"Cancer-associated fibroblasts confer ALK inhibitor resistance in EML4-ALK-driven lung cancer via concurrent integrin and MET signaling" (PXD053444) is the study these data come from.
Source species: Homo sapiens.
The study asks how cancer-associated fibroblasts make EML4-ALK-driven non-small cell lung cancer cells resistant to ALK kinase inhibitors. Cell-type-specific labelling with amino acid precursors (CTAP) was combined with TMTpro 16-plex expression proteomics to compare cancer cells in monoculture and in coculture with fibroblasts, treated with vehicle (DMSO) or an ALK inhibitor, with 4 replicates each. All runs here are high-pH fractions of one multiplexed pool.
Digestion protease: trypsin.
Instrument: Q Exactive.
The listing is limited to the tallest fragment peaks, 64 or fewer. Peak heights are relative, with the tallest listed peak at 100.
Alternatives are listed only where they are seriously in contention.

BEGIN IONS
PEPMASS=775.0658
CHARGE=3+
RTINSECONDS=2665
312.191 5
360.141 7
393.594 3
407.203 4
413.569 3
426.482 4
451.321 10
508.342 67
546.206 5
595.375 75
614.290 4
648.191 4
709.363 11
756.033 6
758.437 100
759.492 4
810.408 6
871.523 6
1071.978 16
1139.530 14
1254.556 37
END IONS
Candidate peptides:
#1 THSVNGITEEADPTIYSGK[TMTpro]	99%
Modified residues: a TMTpro tag on K19; Calculated monoisotopic mass: 2322.1664 Da; Mass error: +3.9 ppm; Cleavages seen: 9 of 18; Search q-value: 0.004; Observed mass: 2322.176 Da; Residues whose order the peaks leave open: T1-I7, E9-A11, P13-T14
Assignments: {"y(1)": 451.32, "y(2)": 508.34, "y(3)": 595.38, "y(4)": 758.44, "y(5)": 871.52, "b(7)": 709.36, "b(8)": 810.41, "b(11)": 1139.53, "b(12)": 1254.56, "b(4)-H2O": 407.20, "int PTI": 312.19, "int TEE": 360.14}